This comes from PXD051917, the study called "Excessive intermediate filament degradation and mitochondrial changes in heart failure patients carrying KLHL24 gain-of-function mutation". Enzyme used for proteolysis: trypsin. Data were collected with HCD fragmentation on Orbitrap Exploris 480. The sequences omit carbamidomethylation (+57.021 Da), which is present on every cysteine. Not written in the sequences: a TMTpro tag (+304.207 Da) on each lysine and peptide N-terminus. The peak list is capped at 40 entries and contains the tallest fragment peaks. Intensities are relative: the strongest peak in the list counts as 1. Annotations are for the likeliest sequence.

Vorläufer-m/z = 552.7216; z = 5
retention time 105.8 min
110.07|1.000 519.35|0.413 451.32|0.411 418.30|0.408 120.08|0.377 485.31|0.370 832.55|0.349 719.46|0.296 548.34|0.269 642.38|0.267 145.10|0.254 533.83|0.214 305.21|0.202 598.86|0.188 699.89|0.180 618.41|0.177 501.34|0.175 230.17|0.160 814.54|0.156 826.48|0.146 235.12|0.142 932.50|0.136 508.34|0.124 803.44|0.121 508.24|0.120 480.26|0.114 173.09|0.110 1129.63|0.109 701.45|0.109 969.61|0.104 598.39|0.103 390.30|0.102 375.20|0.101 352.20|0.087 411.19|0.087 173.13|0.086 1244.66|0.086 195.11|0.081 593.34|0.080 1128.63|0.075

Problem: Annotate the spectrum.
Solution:
  451.32 y1 +K
  598.39 y2 +F
  826.48 y4 +PM
  548.34 y6++ +LR
  598.86 y7++ +T
  642.38 y8++ +S
  699.89 y9++ +D
  418.30 b1 +L
  519.35 b2 +T
  618.41 b3 +V
  719.46 b4 +T
  832.55 b5 +L
  969.61 b6 +H
  485.31 b6++
  533.83 b7++ +P
  501.34 b2-H2O
  701.45 b4-H2O
  814.54 b5-H2O
  390.30 a1
  195.11 int(PP)
  235.12 int(HP)
  352.20 int(TLH)
  411.19 int(PPTD)
  508.24 int(PPPTD)
  110.07 immonium H
  120.08 immonium F
  305.21 tag ion

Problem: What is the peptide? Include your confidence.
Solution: LTVTLHPPPTDSTLRPMFK
Confidence in the match: confident, 99%

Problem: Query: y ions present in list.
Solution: y1, y2, y4, y6, y7, y8 and y9.

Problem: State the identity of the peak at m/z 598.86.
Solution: m/z 598.86 corresponds to y7++, i.e. the last 7 residues (TLRPMFK), charge 2+.

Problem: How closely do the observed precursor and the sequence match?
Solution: The deviation from the calculated m/z of 552.7213 is +0.6 ppm.